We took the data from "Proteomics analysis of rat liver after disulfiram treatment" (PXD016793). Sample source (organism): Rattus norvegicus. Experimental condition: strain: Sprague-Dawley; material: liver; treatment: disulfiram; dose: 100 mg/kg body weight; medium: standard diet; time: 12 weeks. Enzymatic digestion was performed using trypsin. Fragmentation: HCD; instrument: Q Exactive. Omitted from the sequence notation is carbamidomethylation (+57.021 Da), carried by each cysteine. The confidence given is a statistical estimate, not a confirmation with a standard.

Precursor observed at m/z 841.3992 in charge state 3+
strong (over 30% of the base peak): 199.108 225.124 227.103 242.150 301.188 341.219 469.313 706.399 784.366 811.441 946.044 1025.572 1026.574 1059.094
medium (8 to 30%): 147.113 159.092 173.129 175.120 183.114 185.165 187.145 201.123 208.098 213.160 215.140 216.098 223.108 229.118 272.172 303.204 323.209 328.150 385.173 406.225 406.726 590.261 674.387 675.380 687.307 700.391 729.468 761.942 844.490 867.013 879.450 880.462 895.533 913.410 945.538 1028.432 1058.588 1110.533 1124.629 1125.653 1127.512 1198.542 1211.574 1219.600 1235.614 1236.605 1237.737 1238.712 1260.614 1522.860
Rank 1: SYSASIQAFQQIAVDEPPPEGCK
Conf.: 90%
Alternatives: none
Mods: only the fixed ones
Formula: C110H168N28O38S
Theoretical neutral mass: 2521.1795 Da
Error: -1.5 ppm
Matched intensity: 16%
Residues whose order the peaks leave open: S1-Q11, P19-C22
Annotation:
y1: 147.113
a2: 223.108
y5: 590.261
y6: 687.307
y7: 784.366
y8: 913.410
y9: 1028.432
y10: 1127.512
y11: 1198.542
b11: 1211.574